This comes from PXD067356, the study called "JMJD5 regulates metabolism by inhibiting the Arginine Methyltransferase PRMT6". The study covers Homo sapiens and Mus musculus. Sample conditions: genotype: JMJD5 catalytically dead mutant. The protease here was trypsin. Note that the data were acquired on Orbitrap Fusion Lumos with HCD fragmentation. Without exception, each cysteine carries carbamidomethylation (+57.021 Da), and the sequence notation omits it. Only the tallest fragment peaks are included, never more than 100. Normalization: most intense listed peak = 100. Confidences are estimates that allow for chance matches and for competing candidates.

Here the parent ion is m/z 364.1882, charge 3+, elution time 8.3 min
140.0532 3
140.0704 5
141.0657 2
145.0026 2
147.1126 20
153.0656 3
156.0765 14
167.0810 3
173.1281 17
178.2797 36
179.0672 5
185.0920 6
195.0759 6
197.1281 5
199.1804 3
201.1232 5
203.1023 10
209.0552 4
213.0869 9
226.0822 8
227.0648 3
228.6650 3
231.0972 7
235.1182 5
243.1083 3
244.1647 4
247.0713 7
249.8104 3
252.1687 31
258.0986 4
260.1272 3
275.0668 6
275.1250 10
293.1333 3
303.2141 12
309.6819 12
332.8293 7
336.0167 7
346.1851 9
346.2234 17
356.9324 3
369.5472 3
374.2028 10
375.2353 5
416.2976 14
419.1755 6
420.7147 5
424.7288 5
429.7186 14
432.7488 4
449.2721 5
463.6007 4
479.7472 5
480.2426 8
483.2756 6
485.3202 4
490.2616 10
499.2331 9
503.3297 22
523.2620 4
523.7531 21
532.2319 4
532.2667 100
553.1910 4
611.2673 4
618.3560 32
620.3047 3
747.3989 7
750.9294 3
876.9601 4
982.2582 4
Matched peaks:
y5+	618.3560
y4++	252.1687
y4+	503.3297
y1+	147.1126
y3+	416.2976
y2+	303.2141
y5++	309.6819
y6++	374.2028
b2-NH3+	226.0822
y8-NH3++	480.2426
y6+	747.3989
y7++	424.7288
y8-H2O++	479.7472
y4-H2O+	485.3202
b2+	243.1083
Sequence: NQTEDSLRK
Confidence: 0.99
Next best: none
Calculated monoisotopic mass: 1089.5415 Da
Precursor error: +1.2 ppm
Cleavages seen: 7 of 8
Neutral mass: 1089.543 Da
Order not shown by the fragments: N1-Q2